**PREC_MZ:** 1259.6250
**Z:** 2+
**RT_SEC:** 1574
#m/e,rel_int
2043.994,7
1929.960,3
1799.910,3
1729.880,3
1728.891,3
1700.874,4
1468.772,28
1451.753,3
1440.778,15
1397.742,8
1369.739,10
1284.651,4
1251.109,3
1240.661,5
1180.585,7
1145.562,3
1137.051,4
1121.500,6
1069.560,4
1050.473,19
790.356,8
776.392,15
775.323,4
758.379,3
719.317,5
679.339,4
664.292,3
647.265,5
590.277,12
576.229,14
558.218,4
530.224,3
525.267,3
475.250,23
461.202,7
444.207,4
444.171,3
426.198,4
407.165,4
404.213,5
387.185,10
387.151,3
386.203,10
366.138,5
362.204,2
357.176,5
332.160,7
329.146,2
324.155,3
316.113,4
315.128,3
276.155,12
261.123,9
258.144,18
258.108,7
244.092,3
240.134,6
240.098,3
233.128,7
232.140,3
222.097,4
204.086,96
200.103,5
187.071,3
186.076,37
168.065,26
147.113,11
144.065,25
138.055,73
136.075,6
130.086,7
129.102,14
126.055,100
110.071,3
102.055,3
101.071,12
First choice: IDQSVEQLRSQLAPYAEDAQEK
Certainty: 99%
PTMs: none | Calculated monoisotopic mass: 2517.2347 Da | Matched intensity: 42% | From protein: Apolipoprotein A-IV (APOA4, F6RZ27) | Taxon: Equus caballus | Measured neutral mass: 2517.235 Da | Stretches of unproven order: I1-D2, V5-R9, S10-Q11, P14-Y15
Marked peaks:
| m/z | ion |
|---|---|
| 101.071 | Imm-Q |
| 102.055 | Imm-E |
| 129.102 | y1-18 |
| 130.086 | y1-17 |
| 136.075 | Imm-Y |
| 147.113 | y1 |
| 258.144 | y2-18 |
| 276.155 | y2 |
| 315.128 | internal DAQ |
| 316.113 | internal AED |
| 329.146 | internal AQE |
| 332.160 | internal APY |
| 357.176 | b3 |
| 386.203 | y3-18 |
| 387.151 | internal AEDA |
| 387.185 | y3-17 |
| 404.213 | y3 |
| 426.198 | b4-18 |
| 444.171 | internal EDAQ |
| 444.207 | b4 |
| 461.202 | internal PYAE |
| 475.250 | y4 |
| 525.267 | b5-18 |
| 576.229 | internal PYAED |
| 590.277 | y5 |
| 647.265 | internal PYAEDA |
| 719.317 | y6 |
| 790.356 | y7 |
| 1050.473 | y9 |
| 1069.560 | b9 |
| 1121.500 | y10 |
| 1137.051 | y20-17^2 |
| 1145.562 | y20^2 |
| 1251.109 | prec-17^2 |
| 1284.651 | b11 |
| 1369.739 | a12 |
| 1397.742 | b12 |
| 1440.778 | a13 |
| 1451.753 | b13-17 |
| 1468.772 | b13 |
| 1728.891 | b15 |
| 1729.880 | b15 iso1 |
| 1799.910 | b16 |
| 2043.994 | b18 |

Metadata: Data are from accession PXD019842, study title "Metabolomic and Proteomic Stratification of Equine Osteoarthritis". The biological source of the sample is Equus caballus. Sample conditions: material: synovial fluid; extract: ProteoMiner depleted. Digestion was done with trypsin. Measurements were performed with Q Exactive as the instrument.